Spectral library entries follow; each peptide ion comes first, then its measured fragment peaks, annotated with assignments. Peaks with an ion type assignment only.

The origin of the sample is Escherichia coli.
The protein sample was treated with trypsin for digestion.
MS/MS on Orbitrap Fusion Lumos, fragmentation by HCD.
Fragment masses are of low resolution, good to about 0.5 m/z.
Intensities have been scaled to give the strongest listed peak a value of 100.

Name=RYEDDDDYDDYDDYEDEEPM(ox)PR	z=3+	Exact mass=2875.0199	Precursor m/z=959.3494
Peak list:
129.16 , 14.79 a1
136.14 , 100.00 Imm-Y
175.16 , 42.91 y1
272.18 , 25.35 y2
419.18 , 10.76 y3
516.22 , 33.69 y4
564.28 , 11.08 b4
679.30 , 12.70 b5
697.30 , 14.85 y11-H2O 2+
733.43 , 13.68 b11 2+
794.37 , 16.59 b6
909.33 , 30.17 b7
1302.45 , 20.25 b10
1303.38 , 17.71 b10 isotope
END
ID confidence: very high, 99%